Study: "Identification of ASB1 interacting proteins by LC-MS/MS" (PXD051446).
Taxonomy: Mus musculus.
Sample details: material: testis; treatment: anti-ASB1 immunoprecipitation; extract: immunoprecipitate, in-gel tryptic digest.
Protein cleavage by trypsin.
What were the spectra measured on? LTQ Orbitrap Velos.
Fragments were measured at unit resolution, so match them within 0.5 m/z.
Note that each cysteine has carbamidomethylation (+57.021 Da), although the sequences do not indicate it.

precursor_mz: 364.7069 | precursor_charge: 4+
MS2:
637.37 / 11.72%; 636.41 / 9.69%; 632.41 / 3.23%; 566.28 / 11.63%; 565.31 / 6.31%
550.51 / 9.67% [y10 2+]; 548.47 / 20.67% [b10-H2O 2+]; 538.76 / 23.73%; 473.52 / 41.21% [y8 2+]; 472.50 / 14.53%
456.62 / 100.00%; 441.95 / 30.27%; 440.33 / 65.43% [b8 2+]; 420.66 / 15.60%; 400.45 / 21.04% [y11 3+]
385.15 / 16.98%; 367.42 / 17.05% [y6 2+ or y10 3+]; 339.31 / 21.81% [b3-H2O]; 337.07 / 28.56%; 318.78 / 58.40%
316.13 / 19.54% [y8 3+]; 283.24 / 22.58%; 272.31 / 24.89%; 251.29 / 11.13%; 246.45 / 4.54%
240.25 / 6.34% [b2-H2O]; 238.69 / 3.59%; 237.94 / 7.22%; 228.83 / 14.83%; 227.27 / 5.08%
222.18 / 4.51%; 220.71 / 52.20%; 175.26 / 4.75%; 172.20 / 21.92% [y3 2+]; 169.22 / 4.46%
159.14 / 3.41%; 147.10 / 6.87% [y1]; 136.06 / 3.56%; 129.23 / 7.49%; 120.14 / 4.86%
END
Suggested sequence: EKVPGPDRPHPVK (98%)
Chemical formula: C65H106N20O18; Theoretical neutral mass: 1454.7994 Da; Share of listed intensity explained: 33%; Bond coverage: 6 of 12; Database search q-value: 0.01; Precursor neutral mass: 1454.798 Da